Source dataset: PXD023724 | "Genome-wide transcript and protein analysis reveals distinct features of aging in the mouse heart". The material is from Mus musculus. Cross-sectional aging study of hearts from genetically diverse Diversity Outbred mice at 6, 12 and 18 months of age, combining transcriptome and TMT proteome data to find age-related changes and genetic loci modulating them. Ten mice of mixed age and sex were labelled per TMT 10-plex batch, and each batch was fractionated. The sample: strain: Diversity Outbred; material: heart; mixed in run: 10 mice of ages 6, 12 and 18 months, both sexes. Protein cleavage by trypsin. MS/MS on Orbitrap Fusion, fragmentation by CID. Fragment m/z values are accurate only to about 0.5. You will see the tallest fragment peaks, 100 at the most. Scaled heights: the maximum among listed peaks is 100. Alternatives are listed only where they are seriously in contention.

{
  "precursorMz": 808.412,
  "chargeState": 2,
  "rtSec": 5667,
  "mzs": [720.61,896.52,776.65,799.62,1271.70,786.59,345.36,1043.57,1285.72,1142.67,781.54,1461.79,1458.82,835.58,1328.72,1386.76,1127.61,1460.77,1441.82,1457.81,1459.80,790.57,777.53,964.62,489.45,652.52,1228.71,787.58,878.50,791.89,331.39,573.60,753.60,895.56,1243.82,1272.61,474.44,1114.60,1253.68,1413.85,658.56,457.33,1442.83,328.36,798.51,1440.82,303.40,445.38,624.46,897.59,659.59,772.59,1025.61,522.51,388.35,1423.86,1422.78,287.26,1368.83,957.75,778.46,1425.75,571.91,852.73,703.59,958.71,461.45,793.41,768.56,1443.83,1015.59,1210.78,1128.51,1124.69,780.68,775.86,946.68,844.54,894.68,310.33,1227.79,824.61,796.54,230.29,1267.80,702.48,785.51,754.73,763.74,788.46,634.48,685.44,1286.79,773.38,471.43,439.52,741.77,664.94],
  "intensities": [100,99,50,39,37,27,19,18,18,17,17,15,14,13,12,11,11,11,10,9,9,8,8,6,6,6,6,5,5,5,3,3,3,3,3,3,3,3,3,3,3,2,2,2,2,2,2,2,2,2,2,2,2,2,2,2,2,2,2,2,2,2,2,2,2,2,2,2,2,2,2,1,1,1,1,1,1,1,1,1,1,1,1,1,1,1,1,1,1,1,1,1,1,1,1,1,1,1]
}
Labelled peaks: a1 at 303.40, y3-NH3 at 328.36, b1 at 331.39, y3 at 345.36, y4-NH3 at 457.33, y4 at 474.44, b3 at 489.45, y5 at 573.60, a4 at 624.46, b4 at 652.52, y6 at 720.61, a5 at 753.60, b5 at 781.54, precursor-H2O++ at 799.62, y7 at 835.58, b6-H2O at 878.50, b6 at 896.52, b6 isotope at 897.59, y8 at 964.62, b7-H2O at 1025.61, b7 at 1043.57, a8 at 1114.60, y9 at 1127.61, y9 isotope at 1128.51, b8 at 1142.67, y10 at 1228.71, b9-H2O at 1253.68, b9 at 1271.70, b9 isotope at 1272.61, y11 at 1285.72, y11 isotope at 1286.79, b10 at 1328.72, a11 at 1413.85, b11 at 1441.82, b11 isotope at 1442.83
Hits:
#1 [+229.1629]-TGTYEDFVEGLR (almost certain)
PTMs: a TMT 6/10/11-plex tag on the N-terminus
Molecular formula: C69[13C]4H111N16[15N]O24
Explained intensity: 66%
Backbone bonds with an ion: 11 of 11
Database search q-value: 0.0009
Protein match: Myosin light chain 3 (Myl3, P09542)
Location: 136-147
Protein's organism: Mus musculus